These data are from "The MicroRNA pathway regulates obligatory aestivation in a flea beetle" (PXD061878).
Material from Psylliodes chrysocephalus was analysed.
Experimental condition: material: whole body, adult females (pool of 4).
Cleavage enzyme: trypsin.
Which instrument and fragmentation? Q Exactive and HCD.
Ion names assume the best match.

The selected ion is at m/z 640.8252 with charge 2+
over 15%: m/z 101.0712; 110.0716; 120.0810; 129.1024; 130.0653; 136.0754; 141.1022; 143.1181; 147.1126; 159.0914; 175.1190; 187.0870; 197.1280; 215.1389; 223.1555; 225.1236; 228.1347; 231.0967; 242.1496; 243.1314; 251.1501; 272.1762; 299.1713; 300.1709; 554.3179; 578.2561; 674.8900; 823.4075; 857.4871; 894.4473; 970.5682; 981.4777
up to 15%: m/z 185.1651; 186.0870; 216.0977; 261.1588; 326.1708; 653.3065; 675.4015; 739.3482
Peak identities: 175.1190 y1, 653.3065 y4, 823.4075 y6, 894.4473 y7, 981.4777 y8, 300.1709 b2, 272.1762 a2, 216.0977 internal SAG, 242.1496 internal AGI, 136.0754 Y immonium, 159.0914 W immonium
Sequence: IWSAGIYWER
P(correct): 99%
Molecular formula: C62H85N15O15
Calculated mass: 1279.6350 Da
Error: +0.7 ppm
Share of listed intensity explained: 33%
Bond coverage: 5 of 9
Protein match: GPR158/179 extracellular domain-containing protein (PSYICH_LOCUS106, A0A9P0CJJ7)
Location: 548-557
Stretches of unproven order: I1-W2, G5-I6, Y7-E9